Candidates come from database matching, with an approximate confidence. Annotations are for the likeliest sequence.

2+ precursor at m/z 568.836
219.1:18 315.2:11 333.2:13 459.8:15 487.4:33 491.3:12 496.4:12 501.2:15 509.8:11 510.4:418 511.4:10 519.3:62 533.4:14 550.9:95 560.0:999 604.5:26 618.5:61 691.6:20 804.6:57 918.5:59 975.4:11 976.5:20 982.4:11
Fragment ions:
* 333.2 = y3
* 491.3 = b1
* 560.0 = precursor-H2O++
* 604.5 = b2
* 804.6 = b4
* 918.5 = b5
Proposed peptide: (+304.21)-WISLNTV (very likely, 85%)
Modifications: a TMTpro tag on the N-terminus; Molecular formula: C47[13C]7H86N10[15N]2O14; Calculated monoisotopic mass: 1135.6562 Da; Intensity explained: 58%; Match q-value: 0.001; Peptide ends: one end was not made by the enzyme; Residues whose order the peaks leave open: S3-L4, T6-V7

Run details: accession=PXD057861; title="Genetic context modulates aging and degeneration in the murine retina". The sample was sourced from Mus musculus. Conditions of this sample: material: retina; mixed conditions: nine mouse strains at 4, 12 and 18 months, both sexes, plus pooled carrier channel. The proteins underwent trypsin digestion. Measured on Orbitrap Eclipse (CID). Low-resolution MS/MS; allow 0.5 m/z on fragment masses.